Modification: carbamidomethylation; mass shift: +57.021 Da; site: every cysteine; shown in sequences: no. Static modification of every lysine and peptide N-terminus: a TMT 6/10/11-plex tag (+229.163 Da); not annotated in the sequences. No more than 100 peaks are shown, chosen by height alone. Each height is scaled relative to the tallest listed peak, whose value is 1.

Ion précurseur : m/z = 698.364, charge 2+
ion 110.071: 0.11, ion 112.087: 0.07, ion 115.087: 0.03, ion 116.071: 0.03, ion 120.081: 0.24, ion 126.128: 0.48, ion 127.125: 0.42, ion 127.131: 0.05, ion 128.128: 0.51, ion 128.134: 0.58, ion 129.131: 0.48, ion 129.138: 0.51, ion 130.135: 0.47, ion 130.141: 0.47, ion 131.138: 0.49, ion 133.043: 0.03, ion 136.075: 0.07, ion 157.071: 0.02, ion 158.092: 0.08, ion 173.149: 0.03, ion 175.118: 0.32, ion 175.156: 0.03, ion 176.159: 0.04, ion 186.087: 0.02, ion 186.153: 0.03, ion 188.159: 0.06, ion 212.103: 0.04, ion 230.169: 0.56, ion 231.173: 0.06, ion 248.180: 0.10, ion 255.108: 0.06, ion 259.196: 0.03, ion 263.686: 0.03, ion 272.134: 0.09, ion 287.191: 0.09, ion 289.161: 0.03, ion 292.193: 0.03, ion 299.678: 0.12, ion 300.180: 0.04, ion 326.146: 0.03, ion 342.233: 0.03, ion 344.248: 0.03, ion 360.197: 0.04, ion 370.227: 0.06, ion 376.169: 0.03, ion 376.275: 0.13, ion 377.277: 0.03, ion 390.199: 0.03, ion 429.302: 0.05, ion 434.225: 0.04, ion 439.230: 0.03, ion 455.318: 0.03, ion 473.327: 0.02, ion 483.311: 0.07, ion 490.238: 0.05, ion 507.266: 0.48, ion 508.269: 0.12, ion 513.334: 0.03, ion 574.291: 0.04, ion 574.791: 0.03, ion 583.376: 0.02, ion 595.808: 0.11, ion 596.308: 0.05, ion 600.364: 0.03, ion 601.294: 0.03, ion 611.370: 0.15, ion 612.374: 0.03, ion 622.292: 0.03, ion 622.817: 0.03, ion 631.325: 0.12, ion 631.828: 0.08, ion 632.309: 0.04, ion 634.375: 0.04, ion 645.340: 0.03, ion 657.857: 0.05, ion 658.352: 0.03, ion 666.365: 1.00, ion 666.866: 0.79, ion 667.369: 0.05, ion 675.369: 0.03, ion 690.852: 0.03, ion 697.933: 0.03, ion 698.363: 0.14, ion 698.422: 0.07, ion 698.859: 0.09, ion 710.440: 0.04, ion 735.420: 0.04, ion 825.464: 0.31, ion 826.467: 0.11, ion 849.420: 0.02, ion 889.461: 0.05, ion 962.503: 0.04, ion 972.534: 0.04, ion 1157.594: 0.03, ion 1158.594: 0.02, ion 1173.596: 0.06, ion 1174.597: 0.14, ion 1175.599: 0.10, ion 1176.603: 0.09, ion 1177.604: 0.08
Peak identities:
175.118 y1
289.161 y2
360.197 y3
507.266 y4
622.292 y5
849.420 y7
962.503 y8
287.191 b1
434.225 b2
675.369 b4
889.461 b6
158.092 y1-NH3
272.134 y2-NH3
490.238 y4-NH3
370.227 b2-CH4SO
483.311 b3-CH4SO
611.370 b4-CH4SO
710.440 b5-CH4SO
825.464 b6-CH4SO
972.534 b7-CH4SO
259.196 a1
666.365 precursor-CH4SO^2
698.363 precursor^2
112.087 immonium R-NH3
120.081 immonium F
230.169 intact tag
126.128 reporter ion
127.125 reporter ion
127.131 reporter ion
128.128 reporter ion
128.134 reporter ion
129.131 reporter ion
129.138 reporter ion
130.135 reporter ion
130.141 reporter ion
131.138 reporter ion
231.173 intact tag M+1
508.269 y4 M+1
612.374 b4-CH4SO M+1
666.866 precursor-CH4SO^2 M+1
667.369 precursor-CH4SO^2 M+2
698.859 precursor^2 M+1
826.467 b6-CH4SO M+1
Candidate: GM(ox)LQVDFANR (confidence 99%)
Mods: oxidation on M2
Chemical formula: C57[13C]4H99N16[15N]O18S
Explained intensity: 77%
Bond coverage: 9 of 9
Protein match: Poly(ADP-ribose) glycohydrolase (Parg, O88622)
Protein positions: 725-734
Taxon: Mus musculus
Measured neutral mass: 1394.713 Da
Order not fixed by the main ion series: none

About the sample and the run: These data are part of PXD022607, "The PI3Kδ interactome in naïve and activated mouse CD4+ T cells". Sample from Mus musculus. Sample details: material: CD4+ T cell blasts; extract: streptavidin affinity purification; mixed: p110δ-AviTag vs control pull-down, unstimulated vs TCR-stimulated. Enzyme used for proteolysis: trypsin. Instrument and fragmentation method: Q Exactive Plus, HCD.